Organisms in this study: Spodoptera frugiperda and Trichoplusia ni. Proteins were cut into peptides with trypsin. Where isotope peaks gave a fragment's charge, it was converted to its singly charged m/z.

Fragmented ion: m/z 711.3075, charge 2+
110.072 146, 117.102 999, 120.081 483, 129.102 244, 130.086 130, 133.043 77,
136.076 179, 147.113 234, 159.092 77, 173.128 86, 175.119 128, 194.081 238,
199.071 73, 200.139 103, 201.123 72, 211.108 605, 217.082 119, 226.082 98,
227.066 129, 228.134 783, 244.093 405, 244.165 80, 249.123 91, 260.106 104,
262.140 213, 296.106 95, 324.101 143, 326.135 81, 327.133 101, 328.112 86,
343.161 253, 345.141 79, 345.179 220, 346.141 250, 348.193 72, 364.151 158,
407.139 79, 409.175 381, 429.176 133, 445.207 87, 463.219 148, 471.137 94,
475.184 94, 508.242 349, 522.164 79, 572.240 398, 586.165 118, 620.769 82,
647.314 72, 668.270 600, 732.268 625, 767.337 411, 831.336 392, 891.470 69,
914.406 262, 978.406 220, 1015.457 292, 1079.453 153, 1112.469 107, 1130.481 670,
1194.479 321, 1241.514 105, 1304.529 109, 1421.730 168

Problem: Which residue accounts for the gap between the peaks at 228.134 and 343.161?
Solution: The separation is 115.027, consistent with aspartate (D) at residue mass 115.027.

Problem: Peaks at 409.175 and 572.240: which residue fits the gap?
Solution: The difference is 163.065, which corresponds to tyrosine (Y), residue mass 163.063.

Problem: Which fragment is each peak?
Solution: [(147.11, "y1+ +K"), (262.14, "y2+ +D"), (409.18, "y3+ +M[Oxidation]"), (572.24, "y4+ +Y"), (732.27, "y5+ +C[Carbamidomethyl]"), (831.34, "y6+ +V"), (978.41, "y7+ +F"), (1079.45, "y8+ +T"), (1194.48, "y9+ +D"), (228.13, "b2+ +VQ"), (343.16, "b3+ +D"), (129.10, "y1-H2O+"), (130.09, "y1-NH3+"), (345.18, "y3-CH4SO+"), (508.24, "y4-CH4SO+"), (668.27, "y5-CH4SO+"), (767.34, "y6-CH4SO+"), (914.41, "y7-CH4SO+"), (1015.46, "y8-CH4SO+"), (1130.48, "y9-CH4SO+"), (1304.53, "y10-H2O+"), (211.11, "b2-NH3+"), (326.14, "b3-NH3+"), (200.14, "a2+"), (199.07, "int(DT-H2O)"), (217.08, "int(DT)"), (244.09, "int(QD)"), (249.12, "int(TF)"), (260.11, "int(VC[Carbamidomethyl])"), (296.11, "int(C[Carbamidomethyl]Y-CO)"), (324.10, "int(C[Carbamidomethyl]Y)"), (327.13, "int(QDT-H2O)"), (345.14, "int(QDT)"), (346.14, "int(DTF-H2O)"), (348.19, "int(TFV)"), (364.15, "int(DTF)"), (463.22, "int(DTFV)"), (471.14, "int(C[Carbamidomethyl]YM[Oxidation])"), (586.17, "int(C[Carbamidomethyl]YM[Oxidation]D)"), (120.08, "imm. F"), (133.04, "imm. C(cam)"), (136.08, "imm. Y")]

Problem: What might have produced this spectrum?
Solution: VQDTFVC[Carbamidomethyl]YM[Oxidation]DK (near certain)

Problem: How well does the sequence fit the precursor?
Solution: The theoretical m/z is 711.3074, which gives an error of +0.1 ppm.

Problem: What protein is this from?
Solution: Glutathione S-transferase C-terminal domain-containing protein homolog (LOC118271697, A0A9R0EVH2, Spodoptera frugiperda), residues 535 to 545 (other genes whose proteins hold it: 1).